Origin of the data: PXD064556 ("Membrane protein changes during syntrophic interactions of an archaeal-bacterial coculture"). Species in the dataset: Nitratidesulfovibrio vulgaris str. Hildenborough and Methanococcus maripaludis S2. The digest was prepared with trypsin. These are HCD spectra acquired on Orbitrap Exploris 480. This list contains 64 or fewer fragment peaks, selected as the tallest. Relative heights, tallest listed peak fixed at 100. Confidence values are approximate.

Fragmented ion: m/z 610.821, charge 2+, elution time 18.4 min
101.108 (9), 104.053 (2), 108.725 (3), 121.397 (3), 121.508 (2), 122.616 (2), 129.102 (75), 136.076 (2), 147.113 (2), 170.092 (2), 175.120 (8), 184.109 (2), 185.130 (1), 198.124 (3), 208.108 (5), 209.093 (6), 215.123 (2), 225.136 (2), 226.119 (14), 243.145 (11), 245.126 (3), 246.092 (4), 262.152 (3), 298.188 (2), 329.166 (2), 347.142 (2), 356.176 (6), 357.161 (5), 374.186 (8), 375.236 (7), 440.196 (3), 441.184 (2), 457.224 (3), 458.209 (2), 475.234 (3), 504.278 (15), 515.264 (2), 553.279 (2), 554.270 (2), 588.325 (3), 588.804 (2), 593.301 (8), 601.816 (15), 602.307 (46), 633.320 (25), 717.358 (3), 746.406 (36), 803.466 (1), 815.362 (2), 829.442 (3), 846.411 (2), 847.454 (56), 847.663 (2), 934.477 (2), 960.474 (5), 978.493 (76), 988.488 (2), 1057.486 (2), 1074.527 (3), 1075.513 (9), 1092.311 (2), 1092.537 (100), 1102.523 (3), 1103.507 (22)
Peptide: KNMTLEELSR (confidence 50%) or KNMTIEELSR (confidence 50%)
Mass alone cannot separate the I and L versions.
Observed mass: 1219.627 Da
Ions assigned (first sequence): 101.108 (a1) | 104.053 (imm(M)) | 175.120 (y1) | 225.136 (b2-H2O) | 226.119 (b2-NH3) | 243.145 (b2) | 245.126 (y2-NH3) | 246.092 (internal NM) | 262.152 (y2) | 347.142 (internal NMT) | 356.176 (b3-H2O) | 357.161 (b3-NH3) | 374.186 (b3) | 375.236 (y3) | 457.224 (b4-H2O) | 458.209 (b4-NH3) | 475.234 (b4) | 504.278 (y4) | 601.816 (prec-H2O 2+) | 602.307 (prec-NH3 2+) | 633.320 (y5) | 717.358 (b6) | 746.406 (y6) | 829.442 (y7-H2O) | 846.411 (b7) | 847.454 (y7) | 978.493 (y8) | 1074.527 (y9-H2O) | 1075.513 (y9-NH3) | 1092.537 (y9)